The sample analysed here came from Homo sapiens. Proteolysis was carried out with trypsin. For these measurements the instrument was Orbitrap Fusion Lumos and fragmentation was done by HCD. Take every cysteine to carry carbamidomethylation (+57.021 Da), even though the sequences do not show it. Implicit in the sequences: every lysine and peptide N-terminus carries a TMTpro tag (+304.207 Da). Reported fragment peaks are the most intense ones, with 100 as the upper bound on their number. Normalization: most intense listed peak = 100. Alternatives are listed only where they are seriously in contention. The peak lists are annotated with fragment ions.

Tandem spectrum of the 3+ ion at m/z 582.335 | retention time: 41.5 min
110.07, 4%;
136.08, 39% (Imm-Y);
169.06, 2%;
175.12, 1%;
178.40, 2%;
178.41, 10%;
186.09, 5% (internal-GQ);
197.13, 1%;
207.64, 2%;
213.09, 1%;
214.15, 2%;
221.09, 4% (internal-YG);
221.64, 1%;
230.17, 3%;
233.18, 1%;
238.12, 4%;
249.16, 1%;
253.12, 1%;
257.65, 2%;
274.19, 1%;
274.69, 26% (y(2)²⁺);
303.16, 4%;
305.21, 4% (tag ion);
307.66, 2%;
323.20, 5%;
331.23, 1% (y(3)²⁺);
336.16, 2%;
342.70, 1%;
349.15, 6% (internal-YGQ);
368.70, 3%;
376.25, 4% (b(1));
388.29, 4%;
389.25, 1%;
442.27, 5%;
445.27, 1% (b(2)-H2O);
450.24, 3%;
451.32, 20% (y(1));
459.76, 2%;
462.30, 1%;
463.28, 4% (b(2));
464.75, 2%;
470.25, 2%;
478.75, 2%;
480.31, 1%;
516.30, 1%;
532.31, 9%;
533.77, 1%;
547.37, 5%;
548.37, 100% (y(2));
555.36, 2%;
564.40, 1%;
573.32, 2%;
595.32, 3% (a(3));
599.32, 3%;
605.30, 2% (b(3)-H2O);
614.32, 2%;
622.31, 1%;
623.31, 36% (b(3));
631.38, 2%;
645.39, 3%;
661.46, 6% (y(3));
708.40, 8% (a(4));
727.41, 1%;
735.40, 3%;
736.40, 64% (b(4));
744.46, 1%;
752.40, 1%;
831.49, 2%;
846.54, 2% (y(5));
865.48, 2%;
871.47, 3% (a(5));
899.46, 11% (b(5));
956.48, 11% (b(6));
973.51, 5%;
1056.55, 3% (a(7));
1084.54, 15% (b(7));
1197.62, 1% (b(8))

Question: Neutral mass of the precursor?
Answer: The calculation (m/z − 1.00728) × 3 returns 1743.983 Da.

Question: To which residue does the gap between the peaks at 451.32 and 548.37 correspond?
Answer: The gap is 97.05, which matches proline (P), residue mass 97.05.

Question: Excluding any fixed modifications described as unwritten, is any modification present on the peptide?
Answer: No modification to report.

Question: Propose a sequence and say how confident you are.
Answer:
1. ASCLYGQLPK (very high)

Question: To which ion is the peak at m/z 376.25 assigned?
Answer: m/z 376.25 is labelled b(1), which refers to the first residue (A), charge 1+.

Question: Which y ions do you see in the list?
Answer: y1, y2, y3 and y5.

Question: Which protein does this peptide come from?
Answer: Glutathione S-transferase P (GSTP1, P09211), residues 46 to 55.